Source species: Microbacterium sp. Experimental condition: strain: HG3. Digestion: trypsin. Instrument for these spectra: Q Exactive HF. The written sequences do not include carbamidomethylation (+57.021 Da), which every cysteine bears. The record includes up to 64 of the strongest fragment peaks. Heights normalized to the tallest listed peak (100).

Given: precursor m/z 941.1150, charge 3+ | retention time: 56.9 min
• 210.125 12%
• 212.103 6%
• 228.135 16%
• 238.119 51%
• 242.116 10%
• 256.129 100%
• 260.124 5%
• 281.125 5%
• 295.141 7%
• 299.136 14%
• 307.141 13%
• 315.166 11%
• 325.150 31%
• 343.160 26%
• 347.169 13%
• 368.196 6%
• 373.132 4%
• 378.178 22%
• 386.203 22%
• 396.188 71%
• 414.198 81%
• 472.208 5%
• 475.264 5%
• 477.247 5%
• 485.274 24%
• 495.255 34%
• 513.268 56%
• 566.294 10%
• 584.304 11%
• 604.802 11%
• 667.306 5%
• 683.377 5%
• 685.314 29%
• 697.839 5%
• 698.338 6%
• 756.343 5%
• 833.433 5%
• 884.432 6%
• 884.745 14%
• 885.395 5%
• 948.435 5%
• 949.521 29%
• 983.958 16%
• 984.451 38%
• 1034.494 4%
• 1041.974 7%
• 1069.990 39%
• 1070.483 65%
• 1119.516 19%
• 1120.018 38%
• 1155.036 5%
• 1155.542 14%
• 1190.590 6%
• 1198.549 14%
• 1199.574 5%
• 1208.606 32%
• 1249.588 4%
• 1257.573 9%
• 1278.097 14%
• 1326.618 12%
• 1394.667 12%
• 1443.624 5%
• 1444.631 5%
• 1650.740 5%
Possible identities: {"VAPGTSAVGDAEVSADADSGDVYALRGDR": 0.90}
Mods: none; Molecular formula: C116H185N35O47; Calculated mass: 2820.3162 Da; Measured neutral mass: 2820.323 Da
Annotated peaks: 228.135 int. AVG | 238.119 int. PGT-H2O | 242.116 int. TSA-H2O | 256.129 int. PGT | 260.124 int. TSA | 315.166 int. SAVG | 343.160 int. PGTS | 347.169 y3 | 373.132 int. GDAE | 414.198 int. PGTSA | 475.264 y8^2 | 485.274 a6 | 495.255 b6-H2O | 513.268 b6 | 566.294 b7-H2O | 584.304 b7 | 604.802 y11^2 | 683.377 b8 | 697.839 y13^2 | 698.338 y13^2 iso1 | 833.433 y7-NH3 | 948.435 y18^2 | 949.521 y8 | 983.958 y19^2 | 1069.990 y21^2 | 1070.483 y21^2 iso1 | 1119.516 y22^2 | 1120.018 y22^2 iso1 | 1155.036 y23^2 | 1190.590 y11-H2O | 1198.549 y24^2 | 1208.606 y11 | 1257.573 b27-H2O^2 | 1394.667 y13 | 1650.740 y16-NH3